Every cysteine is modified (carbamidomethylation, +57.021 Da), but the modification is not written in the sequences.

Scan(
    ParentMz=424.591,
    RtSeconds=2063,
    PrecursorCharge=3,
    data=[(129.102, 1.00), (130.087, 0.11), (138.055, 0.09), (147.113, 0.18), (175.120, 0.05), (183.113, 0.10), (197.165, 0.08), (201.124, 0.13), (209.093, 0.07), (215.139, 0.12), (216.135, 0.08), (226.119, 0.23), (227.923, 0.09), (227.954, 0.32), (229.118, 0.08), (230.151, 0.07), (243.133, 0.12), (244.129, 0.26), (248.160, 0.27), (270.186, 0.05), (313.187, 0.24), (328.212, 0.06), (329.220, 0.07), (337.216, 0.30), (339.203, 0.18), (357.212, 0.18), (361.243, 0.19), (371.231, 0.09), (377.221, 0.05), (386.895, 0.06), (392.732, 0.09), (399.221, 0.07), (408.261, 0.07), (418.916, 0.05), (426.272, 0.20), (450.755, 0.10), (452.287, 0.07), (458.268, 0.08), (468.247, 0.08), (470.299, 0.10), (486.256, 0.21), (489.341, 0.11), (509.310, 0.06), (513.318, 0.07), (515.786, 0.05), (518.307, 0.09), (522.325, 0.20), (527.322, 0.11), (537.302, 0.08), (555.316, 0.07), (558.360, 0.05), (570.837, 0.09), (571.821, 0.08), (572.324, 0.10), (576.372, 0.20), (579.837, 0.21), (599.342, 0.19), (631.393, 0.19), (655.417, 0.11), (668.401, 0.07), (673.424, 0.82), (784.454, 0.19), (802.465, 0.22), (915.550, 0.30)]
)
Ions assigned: {"147.113": "y1", "248.160": "y2", "361.243": "y3", "576.372": "y5", "673.424": "y6", "337.216": "y6²⁺", "802.465": "y7", "515.786": "y9²⁺", "470.299": "b4", "599.342": "b5", "129.102": "y1-H2O", "130.087": "y1-NH3", "230.151": "y2-H2O", "558.360": "y5-H2O", "655.417": "y6-H2O", "328.212": "y6-H2O²⁺", "784.454": "y7-H2O", "392.732": "y7-H2O²⁺", "452.287": "b4-H2O", "418.916": "parent-NH3³⁺", "313.187": "internal PKS", "329.220": "internal KSL", "426.272": "internal PKSL", "527.322": "internal PKSLT"}
Sequence: KIVEEPKSLTK [confident, 98%]
Mods: none
Molecular formula: C57H102N14O18
Monoisotopic mass: 1270.7497 Da
Share of listed intensity explained: 51%
Residues whose order the peaks leave open: K1-I2, V3-E4, K7-S8

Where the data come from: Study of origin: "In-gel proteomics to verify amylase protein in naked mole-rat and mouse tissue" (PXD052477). The study covers Mus musculus and Heterocephalus glaber. Experimental condition: extract: in-gel tryptic digest. The enzyme used for digestion was trypsin. For these measurements the instrument was Orbitrap Exploris 480 and fragmentation was done by HCD.